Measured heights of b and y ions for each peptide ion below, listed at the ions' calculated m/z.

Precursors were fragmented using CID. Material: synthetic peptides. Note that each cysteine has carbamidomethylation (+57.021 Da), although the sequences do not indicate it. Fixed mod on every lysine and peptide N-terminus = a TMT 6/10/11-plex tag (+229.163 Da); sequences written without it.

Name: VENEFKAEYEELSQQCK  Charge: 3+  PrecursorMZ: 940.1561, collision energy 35
329.239[70][b1] 376.276[130][y1] 396.715[10][y4^2] 458.281[120][b2] 536.306[320][y2] 572.324[50][b3] 603.350[230][b6^2] 625.816[20][y8^2] 638.869[240][b7^2] 664.365[280][y3]
701.367[180][b4] 703.390[689][b8^2] 784.922[250][b9^2] 792.424[240][y4] 807.388[30][y11^2] 848.435[160][b5] 849.443[809][b10^2] 879.456[739][y5] 913.964[919][b11^2] 970.506[999][b12^2]
986.017[140][y12^2] 992.540[370][y6] 1014.022[340][b13^2] 1059.551[430][y13^2] 1078.052[440][b14^2] 1121.582[250][y7] 1124.072[140][y14^2] 1142.081[390][b15^2] 1181.094[370][y15^2] 1205.693[70][b6]
1222.096[200][b16^2] 1245.615[230][y16^2] 1250.625[170][y8] 1276.730[30][b7] 1405.773[40][b8] 1413.688[250][y9] 1542.731[70][y10] 1568.836[30][b9] 1613.768[110][y11] 1697.879[30][b10]
1826.921[30][b11] 1940.005[50][b12]

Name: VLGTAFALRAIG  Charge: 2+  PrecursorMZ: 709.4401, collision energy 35
329.239[470][b1] 416.262[50][y4] 442.323[310][b2] 499.344[130][b3] 529.346[90][y5] 545.324[20][y11^2] 579.863[979][b9^2] 600.392[230][b4] 615.382[460][b10^2] 671.429[999][b5]
747.451[180][y7] 818.497[490][b6] 889.534[410][b7] 919.536[150][y9] 976.557[669][y10] 1002.619[150][b8] 1089.641[919][y11]

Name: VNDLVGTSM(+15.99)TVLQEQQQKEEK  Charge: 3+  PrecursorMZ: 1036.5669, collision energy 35
376.276[10][y1] 505.318[10][y2] 558.308[60][b3] 671.393[20][b4] 688.401[10][y7^2] 752.922[10][y8^2] 770.461[30][b5] 816.951[10][y9^2] 827.482[10][b6] 873.494[10][y10^2]
973.552[10][y12^2] 1015.562[999][b8] 1169.620[20][y16^2] 1219.154[10][y17^2] 1275.696[50][y18^2] 1302.191[10][b19^2] 1366.713[20][b20^2] 1390.231[20][y20^2] 1475.798[20][b12]